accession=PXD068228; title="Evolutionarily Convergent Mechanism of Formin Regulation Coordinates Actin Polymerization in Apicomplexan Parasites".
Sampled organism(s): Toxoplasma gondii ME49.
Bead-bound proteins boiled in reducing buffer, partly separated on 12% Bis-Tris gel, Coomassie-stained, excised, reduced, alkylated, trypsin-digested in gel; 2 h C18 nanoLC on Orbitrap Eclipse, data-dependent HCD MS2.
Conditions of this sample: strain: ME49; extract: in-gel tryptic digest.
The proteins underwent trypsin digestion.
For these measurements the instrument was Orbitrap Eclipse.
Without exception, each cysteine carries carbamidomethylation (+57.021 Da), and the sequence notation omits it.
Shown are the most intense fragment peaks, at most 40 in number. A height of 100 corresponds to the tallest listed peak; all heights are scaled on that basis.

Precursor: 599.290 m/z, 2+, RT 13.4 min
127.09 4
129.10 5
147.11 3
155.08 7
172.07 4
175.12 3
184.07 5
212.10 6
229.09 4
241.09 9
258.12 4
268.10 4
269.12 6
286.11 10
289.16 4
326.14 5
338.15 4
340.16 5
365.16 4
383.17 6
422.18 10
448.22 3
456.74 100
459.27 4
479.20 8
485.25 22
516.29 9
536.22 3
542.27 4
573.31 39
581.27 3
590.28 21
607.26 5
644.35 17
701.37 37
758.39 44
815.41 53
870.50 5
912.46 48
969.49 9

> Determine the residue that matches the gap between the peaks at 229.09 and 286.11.
gap=57.02; residue=glycine (G); residue mass=57.02

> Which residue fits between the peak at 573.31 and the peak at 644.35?
Gap: 71.04 | Match: alanine (A) | Residue mass: 71.04

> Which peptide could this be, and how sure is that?
GGGGGPGGGAGGGLNR (99%)

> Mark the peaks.
m/z 175.12: y1
m/z 289.16: y2
m/z 459.27: y4
m/z 516.29: y5
m/z 573.31: y6
m/z 644.35: y7
m/z 701.37: y8
m/z 758.39: y9
m/z 815.41: y10
m/z 912.46: y11
m/z 456.74: y11++
m/z 969.49: y12
m/z 485.25: y12++
m/z 542.27: y14++
m/z 172.07: b3
m/z 229.09: b4
m/z 286.11: b5
m/z 383.17: b6
m/z 448.22: y11-NH3++
m/z 268.10: b5-H2O
m/z 365.16: b6-H2O
m/z 422.18: b7-H2O
m/z 479.20: b8-H2O
m/z 536.22: b9-H2O
m/z 607.26: b10-H2O
m/z 258.12: a5
m/z 590.28: precursor-H2O++
m/z 127.09: int(GP-CO)
m/z 155.08: int(GP)
m/z 212.10: int(GGP)
m/z 269.12: int(GGGP)
m/z 340.16: int(PGGGA)